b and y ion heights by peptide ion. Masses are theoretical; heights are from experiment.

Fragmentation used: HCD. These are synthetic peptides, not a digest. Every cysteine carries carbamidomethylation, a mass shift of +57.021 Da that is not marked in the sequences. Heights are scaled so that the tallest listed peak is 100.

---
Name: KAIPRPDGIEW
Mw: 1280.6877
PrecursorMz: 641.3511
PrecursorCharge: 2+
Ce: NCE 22
MZ: [200.1394,205.0972,313.2234,334.1397,389.7321,485.2431,504.2453,539.3062,541.7851,566.3773,716.3250,778.4570,948.5625,969.4789,1077.6051,1082.5629,1153.6000]
h: [9.0,41.0,45.0,10.0,6.0,4.0,16.0,65.0,10.0,4.0,11.0,32.0,14.0,100.0,25.0,21.0,38.0]
assignment: ["b2","y1","b3","y2","b7++","y8++","y4","b10++","y9++","b5","y6","b7","b9","y8","b10","y9","y10"]

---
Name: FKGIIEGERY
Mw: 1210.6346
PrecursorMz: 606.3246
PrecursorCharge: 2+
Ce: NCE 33
MZ: [182.0812,276.1707,333.1921,338.1823,446.2762,524.2463,532.7904,559.3602,653.2889,766.3730,879.4570,936.4785,1064.5735]
h: [10.0,17.0,7.0,4.0,4.0,17.0,24.0,2.0,19.0,42.0,10.0,100.0,2.0]
assignment: ["y1","b2","b3","y2","b4","y4","y9++","b5","y5","y6","y7","y8","y9"]

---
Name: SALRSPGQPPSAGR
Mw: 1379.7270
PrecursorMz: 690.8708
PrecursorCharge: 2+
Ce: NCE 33
MZ: [159.0764,175.1190,232.1404,272.1605,303.1775,390.2096,428.2616,433.7276,477.2436,487.2623,496.2696,515.2936,555.2941,584.3151,669.3679,712.3737,797.4265,866.4479,953.4799,1078.5640,1149.6011,1206.6226]
h: [7.0,27.0,4.0,10.0,6.0,4.0,44.0,5.0,8.0,7.0,5.0,27.0,11.0,86.0,14.0,8.0,100.0,84.0,64.0,6.0,6.0,14.0]
assignment: ["b2","y1","y2","b3","y3","y4","b4","y9++","y10++","y5","b10++","b5","y11++","y6","b7","y7","b8","y9","y10","b11","b12","b13"]

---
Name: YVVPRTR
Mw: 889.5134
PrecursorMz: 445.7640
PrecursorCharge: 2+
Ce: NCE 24
MZ: [175.1190,263.1390,265.1639,276.1666,314.6981,362.2074,364.2323,432.2677,529.3205,615.3613,628.3889,716.4090,727.4573]
h: [14.0,100.0,35.0,3.0,44.0,13.0,12.0,3.0,75.0,3.0,36.0,9.0,5.0]
assignment: ["y1","b2","y4++","y2","y5++","b3","y6++","y3","y4","b5","y5","b6","y6"]

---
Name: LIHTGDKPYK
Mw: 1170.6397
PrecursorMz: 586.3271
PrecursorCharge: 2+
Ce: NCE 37
MZ: [147.1128,227.1754,310.1761,364.2343,383.2163,404.7136,407.2289,465.2820,473.2431,513.2744,529.7851,535.3239,637.3304,650.3508,707.3723,765.4254,808.4199,945.4789,1025.5415]
h: [40.9,5.7,29.5,54.5,3.4,2.3,97.7,8.0,89.8,2.3,8.0,51.1,9.1,4.5,48.9,6.8,100.0,48.9,2.3]
assignment: ["y1","b2","y2","b3","b7++","y7++","y3","b4","y8++","b9++","y9++","y4","b6","y5","y6","b7","y7","y8","b9"]

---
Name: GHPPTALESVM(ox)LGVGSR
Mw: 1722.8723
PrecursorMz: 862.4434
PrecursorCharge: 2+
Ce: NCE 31
MZ: [195.0876,292.1404,319.1725,475.2623,588.3464,716.8768,735.3818,765.4033,834.4502,921.4822,1050.5248,1163.6089,1234.6460,1335.6937,1432.7465,1529.7992]
h: [22.0,3.0,2.0,2.0,2.0,6.0,2.0,100.0,1.0,5.0,4.0,3.0,2.0,2.0,7.0,7.0]
assignment: ["b2","b3","y3","y5","y6","y14++","y7","y15++","y8","y9","y10","y11","y12","y13","y14","y15"]

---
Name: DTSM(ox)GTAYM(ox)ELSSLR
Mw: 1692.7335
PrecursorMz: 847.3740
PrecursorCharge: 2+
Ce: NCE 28
MZ: [175.1190,217.0819,288.2030,304.1139,375.2350,451.1493,462.2671,507.7499,508.1708,575.3511,609.2184,622.3030,680.2556,695.8207,704.3937,739.3367,843.3189,851.4291,1014.4924,1085.5295,1186.5773,1232.4810,1243.5988,1390.6342,1477.6661]
h: [31.0,10.0,15.0,10.0,37.0,10.0,72.0,5.0,10.0,37.0,12.0,3.0,7.0,15.0,40.0,12.0,4.0,63.0,100.0,88.0,32.0,3.0,96.0,8.0,3.0]
assignment: ["y1","b2","y2","b3","y3","b4","y4","y8++","b5","y5","b6","y11++","b7","y12++","y6","y13++","b8","y7","y8","y9","y10","b11","y11","y12","y13"]

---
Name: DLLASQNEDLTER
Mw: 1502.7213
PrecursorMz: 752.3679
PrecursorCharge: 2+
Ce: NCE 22
MZ: [175.1190,229.1183,304.1616,342.2024,405.2092,413.2395,500.2715,502.7358,518.2933,546.2518,581.7704,628.3301,633.3203,638.3124,694.8544,742.3730,762.3629,871.4156,876.4058,986.4425,1004.4644,1091.4963,1099.5266,1162.5334,1200.5742,1275.6176]
h: [6.7,73.0,10.1,100.0,25.9,62.9,15.7,2.2,7.9,11.2,21.4,7.9,16.9,76.4,2.2,4.5,13.5,5.6,34.8,4.5,23.6,85.4,5.6,59.6,2.2,5.6]
assignment: ["y1","b2","y2","b3","y3","b4","b5","y8++","y4","y9++","y10++","b6","y5","y11++","y12++","b7","y6","b8","y7","b9","y8","y9","b10","y10","b11","y11"]

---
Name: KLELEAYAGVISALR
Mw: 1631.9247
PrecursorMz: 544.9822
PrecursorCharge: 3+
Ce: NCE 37
MZ: [175.1190,280.1818,288.2030,359.2401,371.2289,446.2722,484.3130,559.3562,613.3555,658.4246,684.3926,715.4461,786.4832,847.4560,918.4931,949.5466,975.5146,1074.5830]
h: [19.0,3.0,6.0,18.0,4.0,97.0,4.0,100.0,8.0,13.0,41.0,56.0,23.0,25.0,4.0,2.0,26.0,10.0]
assignment: ["y1","y5++","y2","y3","b3","y4","b4","y5","b5","y6","b6","y7","y8","b7","b8","y9","b9","b10"]

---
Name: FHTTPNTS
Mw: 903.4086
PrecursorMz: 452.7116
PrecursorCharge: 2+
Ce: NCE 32
MZ: [106.0499,207.0975,285.1346,386.1823,400.1903,418.1932,487.2299,584.2827,698.3256]
h: [23.0,26.0,100.0,30.0,21.0,5.0,38.0,4.0,27.0]
assignment: ["y1","y2","b2","b3","b7++","y4","b4","b5","b6"]

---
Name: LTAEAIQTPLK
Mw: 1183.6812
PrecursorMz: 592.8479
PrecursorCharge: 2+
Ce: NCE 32
MZ: [147.1128,215.1390,260.1969,286.1761,350.2236,357.2496,415.2187,458.2973,486.2558,536.3058,586.3559,599.3399,699.4399,770.4771,899.5197,970.5568,1071.6045]
h: [14.0,61.0,7.0,6.0,2.0,91.0,9.0,43.0,12.0,1.0,41.0,2.0,49.0,83.0,54.0,100.0,26.0]
assignment: ["y1","b2","y2","b3","y6++","y3","b4","y4","b5","y10++","y5","b6","y6","y7","y8","y9","y10"]

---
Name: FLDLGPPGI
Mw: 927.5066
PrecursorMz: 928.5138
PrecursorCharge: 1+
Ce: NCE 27
MZ: [286.1761,376.1867,383.2289,440.2504,546.2922,553.3344,643.3450,668.3614,740.3978,797.4192]
h: [8.0,6.0,100.0,29.0,3.0,4.0,5.0,2.0,2.0,3.0]
assignment: ["y3","b3","y4","y5","b5","y6","b6","y7","b7","b8"]